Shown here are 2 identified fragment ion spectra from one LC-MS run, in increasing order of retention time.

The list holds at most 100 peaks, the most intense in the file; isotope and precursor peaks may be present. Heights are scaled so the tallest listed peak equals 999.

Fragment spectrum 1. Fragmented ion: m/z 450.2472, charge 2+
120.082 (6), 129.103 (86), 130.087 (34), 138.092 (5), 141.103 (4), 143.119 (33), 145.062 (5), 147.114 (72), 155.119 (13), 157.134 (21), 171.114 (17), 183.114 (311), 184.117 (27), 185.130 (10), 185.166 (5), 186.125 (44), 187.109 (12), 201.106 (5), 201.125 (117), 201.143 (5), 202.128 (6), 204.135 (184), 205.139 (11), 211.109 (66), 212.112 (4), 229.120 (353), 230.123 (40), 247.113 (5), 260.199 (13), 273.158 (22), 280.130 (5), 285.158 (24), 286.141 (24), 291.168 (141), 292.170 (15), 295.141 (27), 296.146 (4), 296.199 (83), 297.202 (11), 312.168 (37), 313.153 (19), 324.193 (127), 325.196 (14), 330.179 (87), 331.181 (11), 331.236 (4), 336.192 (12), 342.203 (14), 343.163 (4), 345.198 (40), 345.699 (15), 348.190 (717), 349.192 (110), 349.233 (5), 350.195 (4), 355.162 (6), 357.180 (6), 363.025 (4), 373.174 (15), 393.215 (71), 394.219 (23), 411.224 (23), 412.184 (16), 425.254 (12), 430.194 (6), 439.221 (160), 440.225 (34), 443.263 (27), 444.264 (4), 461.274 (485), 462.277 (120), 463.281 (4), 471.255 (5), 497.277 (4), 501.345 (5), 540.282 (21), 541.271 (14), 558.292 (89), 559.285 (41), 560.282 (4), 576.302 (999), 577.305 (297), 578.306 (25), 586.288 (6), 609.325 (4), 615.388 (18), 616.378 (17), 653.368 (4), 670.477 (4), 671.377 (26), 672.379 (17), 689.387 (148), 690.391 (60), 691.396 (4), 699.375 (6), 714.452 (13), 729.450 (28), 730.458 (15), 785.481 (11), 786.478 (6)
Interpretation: (-17.03)-QVIDLGSGK
Conf.: 0.99
Close rivals: none close
Mods: cyclisation to pyroglutamate on the N-terminus
Precursor mass error: +4.3 ppm
Share of listed intensity explained: 90%
Identified fragments: 147.114 [y1]; 204.135 [y2]; 291.168 [y3]; 348.190 [y4]; 461.274 [y5]; 576.302 [y6]; 689.387 [y7]; 345.198 [y7²⁺]; 211.109 [b2]; 324.193 [b3]; 439.221 [b4]; 609.325 [b6]; 129.103 [y1-H2O]; 130.087 [y1-NH3]; 186.125 [y2-H2O]; 187.109 [y2-NH3]; 273.158 [y3-H2O]; 330.179 [y4-H2O]; 443.263 [y5-H2O]; 558.292 [y6-H2O]; 671.377 [y7-H2O]; 336.192 [y7-H2O²⁺]; 183.114 [a2]; 296.199 [a3]; 411.224 [a4]; 143.119 [internal-LG-CO]; 145.062 [internal-GS]; 171.114 [internal-LG]; 201.125 [internal-ID-CO]; 229.120 [internal-ID]; 286.141 [internal-DLG]; 342.203 [internal-IDL]; 373.174 [internal-DLGS]; 184.117 [a2+i]; 202.128 [internal-ID-CO+i]; 205.139 [y2+i]; 212.112 [b2+i]; 230.123 [internal-ID+i]; 292.170 [y3+i]; 297.202 [a3+i]; 325.196 [b3+i]; 331.181 [y4-H2O+i]; 345.699 [y7²⁺+i]; 349.192 [y4+i]; 350.195 [y4+2i]; 440.225 [b4+i]; 444.264 [y5-H2O+i]; 462.277 [y5+i]; 463.281 [y5+2i]; 577.305 [y6+i]; 578.306 [y6+2i]; 672.379 [y7-H2O+i]; 690.391 [y7+i]; 691.396 [y7+2i]

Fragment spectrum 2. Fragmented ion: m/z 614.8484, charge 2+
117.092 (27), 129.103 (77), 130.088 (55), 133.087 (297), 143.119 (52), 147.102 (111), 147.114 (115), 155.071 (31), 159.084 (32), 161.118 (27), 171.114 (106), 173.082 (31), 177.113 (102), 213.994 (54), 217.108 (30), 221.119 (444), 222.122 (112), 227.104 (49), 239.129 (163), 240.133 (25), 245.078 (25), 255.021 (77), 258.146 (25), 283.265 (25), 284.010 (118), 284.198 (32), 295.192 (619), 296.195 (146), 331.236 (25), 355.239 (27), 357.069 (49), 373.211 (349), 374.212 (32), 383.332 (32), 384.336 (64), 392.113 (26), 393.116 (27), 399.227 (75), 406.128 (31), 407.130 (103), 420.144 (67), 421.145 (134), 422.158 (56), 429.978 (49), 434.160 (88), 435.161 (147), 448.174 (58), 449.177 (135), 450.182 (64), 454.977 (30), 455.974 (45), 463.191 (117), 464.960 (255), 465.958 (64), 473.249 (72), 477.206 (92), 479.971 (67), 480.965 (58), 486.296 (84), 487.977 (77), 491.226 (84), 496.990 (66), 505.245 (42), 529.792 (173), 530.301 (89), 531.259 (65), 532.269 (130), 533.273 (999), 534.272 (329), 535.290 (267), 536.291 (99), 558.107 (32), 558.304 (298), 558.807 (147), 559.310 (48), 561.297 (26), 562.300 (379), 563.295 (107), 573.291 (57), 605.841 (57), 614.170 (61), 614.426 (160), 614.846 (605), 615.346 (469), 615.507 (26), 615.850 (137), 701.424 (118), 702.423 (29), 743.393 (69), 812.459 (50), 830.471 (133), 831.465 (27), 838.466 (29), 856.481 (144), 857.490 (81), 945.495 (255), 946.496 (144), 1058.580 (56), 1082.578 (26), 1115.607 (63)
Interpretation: LGLDESKLPEK
Conf.: 0.99
Close rivals: none close
Mods: none
Precursor mass error: +9.1 ppm
Share of listed intensity explained: 36%
Identified fragments: 147.114 [y1]; 373.211 [y3]; 486.296 [y4]; 701.424 [y6]; 830.471 [y7]; 945.495 [y8]; 473.249 [y8²⁺]; 1058.580 [y9]; 529.792 [y9²⁺]; 1115.607 [y10]; 558.304 [y10²⁺]; 171.114 [b2]; 284.198 [b3]; 399.227 [b4]; 743.393 [b7]; 856.481 [b8]; 1082.578 [b10]; 129.103 [y1-H2O]; 130.088 [y1-NH3]; 258.146 [y2-H2O]; 812.459 [y7-H2O]; 838.466 [b8-H2O]; 143.119 [a2]; 605.841 [parent-H2O²⁺]; 614.846 [parent²⁺]; 374.212 [y3+i]; 558.807 [y10²⁺+i]; 559.310 [y10²⁺+2i]; 615.346 [parent²⁺+i]; 615.850 [parent²⁺+2i]; 702.423 [y6+i]; 857.490 [b8+i]; 946.496 [y8+i]

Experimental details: Sample species: Homo sapiens. Proteins were cut into peptides with trypsin. The technique used to fragment the peptides was HCD.